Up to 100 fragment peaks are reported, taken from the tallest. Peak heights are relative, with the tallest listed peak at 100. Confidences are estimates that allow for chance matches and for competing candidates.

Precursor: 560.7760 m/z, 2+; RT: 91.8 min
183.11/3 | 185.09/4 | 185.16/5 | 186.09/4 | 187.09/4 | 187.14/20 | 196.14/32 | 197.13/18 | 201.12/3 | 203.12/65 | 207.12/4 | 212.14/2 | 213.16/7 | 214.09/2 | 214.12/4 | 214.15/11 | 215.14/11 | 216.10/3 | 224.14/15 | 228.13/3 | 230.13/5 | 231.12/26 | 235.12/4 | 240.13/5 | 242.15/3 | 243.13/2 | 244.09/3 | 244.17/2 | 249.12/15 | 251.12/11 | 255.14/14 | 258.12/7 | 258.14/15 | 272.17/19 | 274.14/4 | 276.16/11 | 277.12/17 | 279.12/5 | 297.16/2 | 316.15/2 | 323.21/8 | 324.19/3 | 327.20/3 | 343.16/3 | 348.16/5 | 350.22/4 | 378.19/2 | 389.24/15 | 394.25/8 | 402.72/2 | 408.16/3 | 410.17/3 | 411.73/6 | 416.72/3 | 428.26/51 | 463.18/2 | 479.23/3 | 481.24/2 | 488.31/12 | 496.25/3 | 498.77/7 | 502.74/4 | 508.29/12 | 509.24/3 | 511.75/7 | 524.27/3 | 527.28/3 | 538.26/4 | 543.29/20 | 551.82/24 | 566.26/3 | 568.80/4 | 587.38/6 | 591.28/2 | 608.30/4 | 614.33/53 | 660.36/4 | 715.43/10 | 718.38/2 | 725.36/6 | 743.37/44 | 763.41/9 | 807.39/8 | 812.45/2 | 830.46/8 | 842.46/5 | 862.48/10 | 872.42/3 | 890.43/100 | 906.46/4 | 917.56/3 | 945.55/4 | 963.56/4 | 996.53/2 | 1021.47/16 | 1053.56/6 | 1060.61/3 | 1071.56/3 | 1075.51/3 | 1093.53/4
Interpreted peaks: y2 +PR (272.17), y4 +GV (428.26), y5 +D (543.29), y6 +A (614.33), y7 +E (743.37), y8 +F (890.43), y9 +M (1021.47), b2 +VM (231.12), b3 +F (378.19), y2-NH3 (255.14), y7-H2O (725.36), y8-H2O (872.42), a2 (203.12), internal VP (197.13), internal ADG (244.09), internal FE-CO (249.12), internal MF-CO (251.12), internal FE (277.12), internal MF (279.12), internal ADGV (343.16), internal FEA (348.16), internal MFE (408.16), internal FEAD (463.18)
Peptide call: VMFEADGVPR - 99%
Formula: C49H77N13O15S | Theoretical neutral mass: 1119.5383 Da | Share of listed intensity explained: 52% | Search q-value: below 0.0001 | Source protein: Large ribosomal subunit protein uL16 (rplP, Q8KAH9) | Position in protein: 102-111 | Species: Chlorobaculum tepidum | Observed mass: 1119.537 Da | Order not shown by the fragments: G7-V8, P9-R10

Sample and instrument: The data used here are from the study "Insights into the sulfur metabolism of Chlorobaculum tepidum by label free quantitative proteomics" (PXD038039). Sample from Chlorobaculum tepidum TLS. Sample conditions: material: whole cell lysate; time: 40 hours post incubation. The sample was digested using trypsin. Fragmentation was carried out by HCD.